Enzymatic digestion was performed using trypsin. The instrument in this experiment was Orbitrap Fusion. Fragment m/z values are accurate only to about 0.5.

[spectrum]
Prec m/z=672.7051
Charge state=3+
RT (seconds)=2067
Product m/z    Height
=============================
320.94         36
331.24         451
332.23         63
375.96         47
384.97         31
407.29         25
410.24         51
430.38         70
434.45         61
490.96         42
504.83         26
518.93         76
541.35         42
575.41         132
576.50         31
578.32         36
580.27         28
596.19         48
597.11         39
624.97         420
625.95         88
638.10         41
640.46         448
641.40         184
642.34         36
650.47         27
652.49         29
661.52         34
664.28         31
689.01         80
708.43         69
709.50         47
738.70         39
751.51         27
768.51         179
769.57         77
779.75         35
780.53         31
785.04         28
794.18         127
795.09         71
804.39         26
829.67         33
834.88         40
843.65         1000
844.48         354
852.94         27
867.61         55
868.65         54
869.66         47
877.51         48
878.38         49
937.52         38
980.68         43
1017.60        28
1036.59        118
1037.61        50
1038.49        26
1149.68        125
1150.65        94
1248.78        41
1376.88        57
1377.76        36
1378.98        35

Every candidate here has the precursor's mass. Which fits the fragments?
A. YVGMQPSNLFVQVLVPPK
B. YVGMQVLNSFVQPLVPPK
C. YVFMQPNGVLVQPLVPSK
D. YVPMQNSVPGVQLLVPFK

C - YVFMQPNGVLVQPLVPSK. Matched fragment ions of the b and y series: 3 for A, 2 for B, 21 for C and 4 for D.

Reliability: firm
Marked peaks:
- b15²⁺, 843.65
- y3, 331.24
- y6, 640.46
- b11²⁺, 624.97
- y7, 768.51
- b10²⁺, 575.41
- b14²⁺, 794.18
- b10, 1149.68
- b9, 1036.59
- b10 isotope, 1150.65
- b12²⁺, 689.01
- y7 isotope, 769.57
- b9²⁺, 518.93
- y4, 430.38
- b12, 1376.88
- y8, 867.61
- b3, 410.24
- b9 isotope, 1037.61
- y16²⁺, 877.51
- y9, 980.68
- y9²⁺, 490.96
- b4, 541.35
- b11, 1248.78
- y14²⁺, 738.70
- b8, 937.52
- b12 isotope, 1377.76
- b14-H2O²⁺, 785.04
- y7-NH3, 751.51